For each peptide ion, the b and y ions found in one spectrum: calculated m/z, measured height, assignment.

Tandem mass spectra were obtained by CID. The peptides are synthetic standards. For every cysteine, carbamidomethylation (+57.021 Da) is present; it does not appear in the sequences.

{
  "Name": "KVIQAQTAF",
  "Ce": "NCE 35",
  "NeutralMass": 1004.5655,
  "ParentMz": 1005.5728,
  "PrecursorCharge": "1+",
  "data": [[341.2547, 3, "b3"], [466.2296, 1, "y4"], [469.3133, 7, "b4"], [537.2667, 2, "y5"], [540.3504, 18, "b5"], [665.3253, 4, "y6"], [668.4090, 21, "b6"], [769.4567, 35, "b7"], [778.4094, 8, "y7"], [840.4938, 100, "b8"]]
}

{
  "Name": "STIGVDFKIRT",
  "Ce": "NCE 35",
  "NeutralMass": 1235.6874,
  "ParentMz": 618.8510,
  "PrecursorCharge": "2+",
  "data": [[189.0870, 3, "b2"], [276.1666, 14, "y2"], [302.1711, 3, "b3"], [332.7107, 2, "y5^2"], [359.1925, 12, "b4"], [389.2507, 19, "y3"], [390.2242, 9, "y6^2"], [424.7292, 1, "b8^2"], [439.7584, 15, "y7^2"], [458.2609, 7, "b5"], [468.2691, 49, "y8^2"], [481.2713, 26, "b9^2"], [517.3456, 20, "y4"], [524.8111, 100, "y9^2"], [559.3218, 75, "b10^2"], [573.2878, 13, "b6"], [575.3350, 13, "y10^2"], [664.4141, 49, "y5"], [720.3563, 3, "b7"], [779.4410, 81, "y6"], [848.4512, 3, "b8"], [878.5094, 18, "y7"], [935.5309, 65, "y8"], [961.5353, 10, "b9"], [1048.6150, 10, "y9"], [1117.6365, 2, "b10"]]
}

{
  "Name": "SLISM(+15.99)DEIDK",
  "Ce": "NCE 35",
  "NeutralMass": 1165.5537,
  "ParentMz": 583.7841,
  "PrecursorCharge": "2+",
  "data": [[201.1234, 21, "b2"], [262.1397, 8, "y2"], [314.2074, 14, "b3"], [375.2238, 5, "y3"], [401.2395, 4, "b4"], [427.1840, 1, "y7^2"], [483.7260, 68, "y8^2"], [504.2664, 5, "y4"], [540.2681, 3, "y9^2"], [548.2748, 4, "b5"], [619.2933, 9, "y5"], [663.3018, 2, "b6"], [766.3287, 11, "y6"], [792.3444, 5, "b7"], [853.3608, 100, "y7"], [905.4285, 8, "b8"], [966.4448, 61, "y8"], [1020.4554, 7, "b9"]]
}

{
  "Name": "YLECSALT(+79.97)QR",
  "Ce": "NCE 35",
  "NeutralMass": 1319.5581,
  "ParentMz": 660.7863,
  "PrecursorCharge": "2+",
  "data": [[277.1547, 31, "b2"], [303.1775, 23, "y2"], [378.1760, 3, "y6^2"], [406.1973, 19, "b3"], [458.1913, 6, "y7^2"], [484.1915, 56, "y3"], [522.7126, 29, "y8^2"], [566.2279, 100, "b4"], [579.2546, 10, "y9^2"], [597.2756, 24, "y4"], [653.2599, 5, "b5"], [668.3127, 8, "y5"], [724.2971, 21, "b6"], [755.3447, 37, "y6"], [837.3811, 34, "b7"], [915.3754, 21, "y7"], [1018.3951, 1, "b8"], [1044.4180, 36, "y8"], [1146.4537, 3, "b9"], [1157.5021, 1, "y9"]]
}

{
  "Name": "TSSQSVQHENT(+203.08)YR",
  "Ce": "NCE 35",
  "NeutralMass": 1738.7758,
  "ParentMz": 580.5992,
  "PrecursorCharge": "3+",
  "data": [[189.0870, 5, "b2"], [404.1776, 1, "b4"], [492.7227, 3, "b9^2"], [511.7305, 95, "y6^2"], [625.2940, 5, "y8^2"], [668.8101, 15, "y9^2"], [718.3366, 3, "b7"], [732.8393, 10, "y10^2"], [756.3522, 2, "y4"], [776.3553, 100, "y11^2"], [819.8713, 9, "y12^2"]]
}

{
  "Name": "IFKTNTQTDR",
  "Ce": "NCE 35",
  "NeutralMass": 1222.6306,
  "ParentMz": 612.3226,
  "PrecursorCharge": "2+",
  "data": [[175.1190, 4, "y1"], [261.1598, 6, "b2"], [290.1459, 2, "y2"], [389.2547, 7, "b3"], [391.1936, 6, "y3"], [482.2463, 100, "y8^2"], [490.3024, 11, "b4"], [519.2521, 6, "y4"], [525.2667, 1, "b9^2"], [555.7805, 52, "y9^2"], [604.3453, 37, "b5"], [620.2998, 8, "y5"], [705.3930, 1, "b6"], [734.3428, 28, "y6"], [833.4516, 2, "b7"], [835.3904, 82, "y7"], [963.4854, 24, "y8"], [1049.5262, 9, "b9"], [1110.5538, 1, "y9"]]
}